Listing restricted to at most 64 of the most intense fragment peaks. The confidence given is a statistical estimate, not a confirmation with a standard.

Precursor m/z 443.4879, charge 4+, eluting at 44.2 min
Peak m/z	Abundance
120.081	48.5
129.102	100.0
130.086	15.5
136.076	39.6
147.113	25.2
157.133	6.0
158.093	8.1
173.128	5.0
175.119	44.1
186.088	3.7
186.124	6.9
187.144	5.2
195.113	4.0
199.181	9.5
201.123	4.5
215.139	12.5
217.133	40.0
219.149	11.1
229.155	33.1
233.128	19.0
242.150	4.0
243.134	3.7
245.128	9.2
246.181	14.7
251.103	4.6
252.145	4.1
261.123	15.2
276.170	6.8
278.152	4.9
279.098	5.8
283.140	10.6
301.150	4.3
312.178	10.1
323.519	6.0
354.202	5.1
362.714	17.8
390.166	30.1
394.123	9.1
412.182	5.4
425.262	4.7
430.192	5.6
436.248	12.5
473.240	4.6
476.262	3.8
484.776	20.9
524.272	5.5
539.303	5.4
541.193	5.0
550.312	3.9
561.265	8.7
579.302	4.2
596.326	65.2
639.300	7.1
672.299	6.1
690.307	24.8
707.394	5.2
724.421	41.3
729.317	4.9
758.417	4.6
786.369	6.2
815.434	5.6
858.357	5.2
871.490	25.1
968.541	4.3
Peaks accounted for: y5+ 596.33 | imm(F) 120.08 | y1+ 175.12 | y6+ 724.42 | int PF-CO 217.13 | imm(Y) 136.08 | int PYE 390.17 | y7+ 871.49 | b6+ 690.31 | y8++ 484.78 | int PY-CO 233.13 | y6++ 362.71 | int PY 261.12 | int EI-CO 215.14 | y7++ 436.25 | b3-H2O+ 283.14 | y2+ 312.18 | int PF 245.13 | b5+ 561.27 | y1-NH3+ 158.09 | int GK 186.12 | int FK 276.17 | b7-NH3+ 786.37 | b6-H2O+ 672.30 | y8+++ 323.52 | y4+ 539.30 | y6-NH3+ 707.39 | y6-NH3++ 354.20 | y3+ 425.26 | y8+ 968.54 | b3+ 301.15 | y5-NH3+ 579.30 | y8-NH3++ 476.26 | int EI 243.13
Call: DGKPYEIPFKGNIHR
Assignment confidence: firm
Modified residues: none | Monoisotopic mass: 1769.9213 Da | Backbone bonds with an ion: 11 of 14 | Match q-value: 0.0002 | Source protein: Flagellar filament outer layer protein FlaA, putative (TDE_1408, Q73MU9) | Residues: 108-122 | Taxon: Treponema denticola

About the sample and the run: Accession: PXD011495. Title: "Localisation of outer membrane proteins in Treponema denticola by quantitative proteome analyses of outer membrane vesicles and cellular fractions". The sample is from Treponema denticola ATCC 35405. The sample: strain: ATCC 35405. Peptides were generated by digestion with trypsin. Note that the instrument was Q Exactive.